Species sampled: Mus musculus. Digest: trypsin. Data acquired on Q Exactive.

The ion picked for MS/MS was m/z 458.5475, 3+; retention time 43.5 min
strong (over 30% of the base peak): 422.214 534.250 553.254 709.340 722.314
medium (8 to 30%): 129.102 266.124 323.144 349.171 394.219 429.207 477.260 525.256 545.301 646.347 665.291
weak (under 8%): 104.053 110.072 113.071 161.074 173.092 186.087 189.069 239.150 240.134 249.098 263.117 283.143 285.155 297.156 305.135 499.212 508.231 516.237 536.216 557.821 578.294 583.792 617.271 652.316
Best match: HQGVMVGMGQKDS
Conf.: confident, 99%
Monoisotopic mass: 1372.6228 Da
Mass error: -1.5 ppm
Explained intensity: 79%
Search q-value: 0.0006
Measured neutral mass: 1372.621 Da
Specificity: one end was not made by the enzyme
Residues the ladder does not order: H1-Q2, G9-Q10, K11-S13
Fragment matches: b5 at 553.25, b4 at 422.21, y5 at 534.25, b7 at 709.34, y7 at 722.31, y3 at 349.17, a4 at 394.22, b2 at 266.12, a5 at 525.26, int GQKD at 429.21, y6 at 665.29, b3 at 323.14, immonium M at 104.05, y5-H2O at 516.24, b6 at 652.32, immonium H at 110.07, int QGV at 285.16, b2-NH3 at 249.10, int GM at 189.07, int GM-CO at 161.07, b3-H2O at 305.14, int QG at 186.09